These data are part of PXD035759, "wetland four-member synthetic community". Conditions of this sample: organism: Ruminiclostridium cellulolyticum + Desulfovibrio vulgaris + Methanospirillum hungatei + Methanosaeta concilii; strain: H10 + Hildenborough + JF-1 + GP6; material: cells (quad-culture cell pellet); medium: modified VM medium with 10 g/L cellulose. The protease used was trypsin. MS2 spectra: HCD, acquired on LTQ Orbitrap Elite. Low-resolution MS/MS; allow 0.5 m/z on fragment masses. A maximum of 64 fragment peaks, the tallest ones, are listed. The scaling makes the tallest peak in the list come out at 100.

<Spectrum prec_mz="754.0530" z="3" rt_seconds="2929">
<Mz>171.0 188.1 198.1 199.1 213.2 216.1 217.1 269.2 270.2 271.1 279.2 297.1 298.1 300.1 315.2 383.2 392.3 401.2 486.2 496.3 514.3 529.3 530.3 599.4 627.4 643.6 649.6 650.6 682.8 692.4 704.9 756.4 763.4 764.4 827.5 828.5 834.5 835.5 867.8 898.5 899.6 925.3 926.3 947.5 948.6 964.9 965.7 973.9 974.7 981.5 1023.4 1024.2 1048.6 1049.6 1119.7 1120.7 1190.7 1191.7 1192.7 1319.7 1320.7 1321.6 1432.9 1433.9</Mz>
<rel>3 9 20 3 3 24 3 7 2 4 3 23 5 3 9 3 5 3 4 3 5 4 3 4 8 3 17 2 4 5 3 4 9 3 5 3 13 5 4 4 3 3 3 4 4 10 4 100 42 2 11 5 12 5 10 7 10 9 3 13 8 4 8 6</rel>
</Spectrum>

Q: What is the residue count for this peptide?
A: Residues: 22.

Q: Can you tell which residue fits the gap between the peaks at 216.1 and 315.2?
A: The distance between the peaks is 99.1, which fits the residue mass of valine (V), 99.1.

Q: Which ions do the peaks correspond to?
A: y4 = 392.3, y5 = 529.3, y6 = 692.4, y7 = 763.4, y8 = 834.5, y9 = 947.5, y10 = 1048.6, y11 = 1119.7, y12 = 1190.7, y13 = 1319.7, y14 = 1432.9, y17++ = 867.8, y18++ = 925.3, y19++ = 973.9, y19+++ = 649.6, y20++ = 1023.4, b2 = 216.1, b3 = 315.2, b2-H2O = 198.1, b14-H2O++ = 704.9, a2 = 188.1, y19-H2O++ or y19-NH3++ = 964.9, y8 isotope = 835.5, y10 isotope = 1049.6, y11 isotope = 1120.7, y12 isotope = 1191.7, y13 isotope = 1320.7, y14 isotope = 1433.9

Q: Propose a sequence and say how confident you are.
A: NTVPDSTLLEAATLAAYHSSAK, probability 99%

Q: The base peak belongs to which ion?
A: m/z 973.9, ion y19++, the last 19 residues (PDSTLLEAATLAAYHSSAK), charge 2+.

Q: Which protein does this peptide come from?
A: Rqc2 homolog RqcH (rqcH, B8I3G9, Ruminiclostridium cellulolyticum), residues 516 to 537.

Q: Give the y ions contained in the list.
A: y4, y5, y6, y7, y8, y9, y10, y11, y12, y13, y14, y17, y18, y19 and y20.

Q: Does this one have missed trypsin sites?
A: Count: 0.